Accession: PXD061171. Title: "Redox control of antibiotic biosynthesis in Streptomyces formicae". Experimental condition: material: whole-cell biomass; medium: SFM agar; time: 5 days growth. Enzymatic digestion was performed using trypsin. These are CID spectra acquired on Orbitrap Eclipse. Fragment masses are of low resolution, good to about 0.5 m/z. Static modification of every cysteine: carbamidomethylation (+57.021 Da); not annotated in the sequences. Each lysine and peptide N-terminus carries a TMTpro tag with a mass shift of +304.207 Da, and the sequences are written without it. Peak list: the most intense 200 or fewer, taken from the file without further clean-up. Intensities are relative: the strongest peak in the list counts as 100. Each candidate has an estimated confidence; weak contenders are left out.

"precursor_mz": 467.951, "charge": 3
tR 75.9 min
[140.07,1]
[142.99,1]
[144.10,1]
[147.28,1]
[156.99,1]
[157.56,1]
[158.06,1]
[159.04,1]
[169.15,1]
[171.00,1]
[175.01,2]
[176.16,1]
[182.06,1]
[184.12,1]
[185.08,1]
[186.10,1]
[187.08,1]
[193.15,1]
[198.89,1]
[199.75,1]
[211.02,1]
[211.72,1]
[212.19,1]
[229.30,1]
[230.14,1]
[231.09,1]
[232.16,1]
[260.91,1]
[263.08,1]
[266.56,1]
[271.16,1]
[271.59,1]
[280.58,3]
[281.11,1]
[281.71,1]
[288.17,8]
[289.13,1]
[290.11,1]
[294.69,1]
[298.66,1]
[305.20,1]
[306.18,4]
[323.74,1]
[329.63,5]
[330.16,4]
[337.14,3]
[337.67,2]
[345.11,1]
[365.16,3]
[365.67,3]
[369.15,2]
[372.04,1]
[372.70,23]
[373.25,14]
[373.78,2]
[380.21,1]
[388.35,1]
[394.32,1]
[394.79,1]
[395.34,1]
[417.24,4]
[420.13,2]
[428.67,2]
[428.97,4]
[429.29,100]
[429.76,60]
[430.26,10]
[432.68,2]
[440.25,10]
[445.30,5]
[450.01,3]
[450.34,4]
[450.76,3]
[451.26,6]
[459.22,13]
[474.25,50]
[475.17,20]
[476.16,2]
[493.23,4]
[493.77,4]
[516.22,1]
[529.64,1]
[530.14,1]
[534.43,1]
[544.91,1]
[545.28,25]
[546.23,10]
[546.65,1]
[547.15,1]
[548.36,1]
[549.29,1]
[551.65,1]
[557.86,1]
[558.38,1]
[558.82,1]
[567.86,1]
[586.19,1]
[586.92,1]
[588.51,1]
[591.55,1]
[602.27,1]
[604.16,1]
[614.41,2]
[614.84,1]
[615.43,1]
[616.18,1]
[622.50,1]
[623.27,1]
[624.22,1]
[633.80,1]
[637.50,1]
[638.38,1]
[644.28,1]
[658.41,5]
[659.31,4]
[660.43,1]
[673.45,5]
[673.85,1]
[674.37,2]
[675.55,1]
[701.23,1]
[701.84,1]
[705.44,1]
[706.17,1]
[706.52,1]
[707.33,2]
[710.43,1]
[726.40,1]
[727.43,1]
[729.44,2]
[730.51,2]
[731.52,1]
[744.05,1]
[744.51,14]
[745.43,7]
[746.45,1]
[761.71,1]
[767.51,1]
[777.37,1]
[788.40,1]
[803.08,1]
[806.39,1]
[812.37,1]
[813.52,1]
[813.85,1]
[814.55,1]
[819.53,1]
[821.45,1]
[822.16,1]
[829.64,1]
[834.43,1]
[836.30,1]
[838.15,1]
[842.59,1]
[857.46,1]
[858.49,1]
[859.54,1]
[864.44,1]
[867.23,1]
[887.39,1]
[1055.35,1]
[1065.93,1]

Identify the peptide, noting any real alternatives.
1. GTPLALAGEIR (prob. 0.99)

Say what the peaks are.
{"429.29": "b6 2+", "474.25": "y4", "545.28": "y5", "372.70": "b5 2+", "475.17": "y4 13C", "744.51": "b5", "546.23": "y5 13C", "288.17": "y2", "745.43": "b5 13C", "445.30": "b2-H2O", "673.45": "b4", "658.41": "y6", "329.63": "y6 2+", "493.23": "b8 2+", "417.24": "y3", "365.16": "y7 2+", "729.44": "y7"}

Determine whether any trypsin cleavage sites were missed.
No missed cleavages.

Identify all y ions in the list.
y2, y3, y4, y5, y6 and y7.